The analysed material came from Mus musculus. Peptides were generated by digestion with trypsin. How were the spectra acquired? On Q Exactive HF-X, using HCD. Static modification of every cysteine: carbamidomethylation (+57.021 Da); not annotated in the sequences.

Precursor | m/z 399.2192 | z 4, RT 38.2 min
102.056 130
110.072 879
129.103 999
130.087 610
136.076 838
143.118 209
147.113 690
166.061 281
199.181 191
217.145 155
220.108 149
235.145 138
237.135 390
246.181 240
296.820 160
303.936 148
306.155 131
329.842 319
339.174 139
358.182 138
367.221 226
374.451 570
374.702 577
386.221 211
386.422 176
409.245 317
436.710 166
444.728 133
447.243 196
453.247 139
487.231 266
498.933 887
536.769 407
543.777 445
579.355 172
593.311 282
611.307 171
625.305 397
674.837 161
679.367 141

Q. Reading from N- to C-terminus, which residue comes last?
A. Lysine (K)

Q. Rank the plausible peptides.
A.
1. VHEELRNHGLYVK (very strong)

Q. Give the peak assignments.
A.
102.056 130 imm(E)
110.072 879 imm(H)
129.103 999 y1-H2O
130.087 610 y1-NH3
136.076 838 imm(Y)
143.118 209 unknown
147.113 690 y1
166.061 281 unknown
199.181 191 unknown
217.145 155 unknown
220.108 149 unknown
235.145 138 unknown
237.135 390 b2
246.181 240 y2
296.820 160 unknown
303.936 148 unknown
306.155 131 unknown
329.842 319 unknown
339.174 139 b8(3+)
358.182 138 b9(3+)
367.221 226 y9(3+)
374.451 570 y12(4+)
374.702 577 y12(4+) 13C
386.221 211 unknown
386.422 176 unknown
409.245 317 y3
436.710 166 unknown
444.728 133 unknown
447.243 196 unknown
453.247 139 y11(3+)
487.231 266 unknown
498.933 887 y12(3+)
536.769 407 b9(2+)
543.777 445 unknown
579.355 172 y5
593.311 282 b10(2+)
611.307 171 unknown
625.305 397 unknown
674.837 161 b11(2+)
679.367 141 y11(2+)